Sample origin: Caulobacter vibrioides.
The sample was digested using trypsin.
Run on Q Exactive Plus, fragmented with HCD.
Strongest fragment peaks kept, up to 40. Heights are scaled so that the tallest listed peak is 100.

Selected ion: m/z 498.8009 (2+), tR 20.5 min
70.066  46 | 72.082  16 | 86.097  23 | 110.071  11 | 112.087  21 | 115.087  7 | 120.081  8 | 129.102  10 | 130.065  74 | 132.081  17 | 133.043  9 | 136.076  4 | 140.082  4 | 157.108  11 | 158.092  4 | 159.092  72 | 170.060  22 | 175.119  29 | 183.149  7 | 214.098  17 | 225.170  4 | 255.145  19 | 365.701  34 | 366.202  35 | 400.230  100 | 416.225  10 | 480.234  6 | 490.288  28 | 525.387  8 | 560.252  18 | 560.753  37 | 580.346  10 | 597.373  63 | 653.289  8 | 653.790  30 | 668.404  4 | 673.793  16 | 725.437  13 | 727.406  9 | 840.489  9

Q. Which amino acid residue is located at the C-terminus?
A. R, arginine.

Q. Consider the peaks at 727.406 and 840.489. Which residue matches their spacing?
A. Observed difference: 113.083. Matching residue: leucine or isoleucine (L/I). Residue mass: 113.084.

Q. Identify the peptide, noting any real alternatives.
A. RLVIDAGPR - 99%

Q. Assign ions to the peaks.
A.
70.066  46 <immonium P> | 72.082  16 <immonium V> | 86.097  23 <immonium L/I> | 110.071  11 <?> | 112.087  21 <immonium R-NH3> | 115.087  7 <?> | 120.081  8 <?> | 129.102  10 <?> | 130.065  74 <?> | 132.081  17 <?> | 133.043  9 <?> | 136.076  4 <?> | 140.082  4 <?> | 157.108  11 <y1-H2O> | 158.092  4 <y1-NH3> | 159.092  72 <?> | 170.060  22 <?> | 175.119  29 <y1> | 183.149  7 <?> | 214.098  17 <?> | 225.170  4 <?> | 255.145  19 <y2-NH3> | 365.701  34 <?> | 366.202  35 <?> | 400.230  100 <y4> | 416.225  10 <?> | 480.234  6 <?> | 490.288  28 <parent-NH3 2+> | 525.387  8 <?> | 560.252  18 <?> | 560.753  37 <?> | 580.346  10 <b5-NH3> | 597.373  63 <b5> | 653.289  8 <?> | 653.790  30 <?> | 668.404  4 <b6> | 673.793  16 <?> | 725.437  13 <b7> | 727.406  9 <y7> | 840.489  9 <y8>

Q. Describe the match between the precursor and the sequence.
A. Referenced to the computed m/z of 498.8011, the error is -0.4 ppm.

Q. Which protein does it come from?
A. L-lysine 6-oxidase (CCNA_00591, A0A0H3C436), residues 169 to 177.

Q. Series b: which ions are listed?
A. b5, b6 and b7.

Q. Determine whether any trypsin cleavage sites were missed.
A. Cleavage did not occur after R1; the total is 1.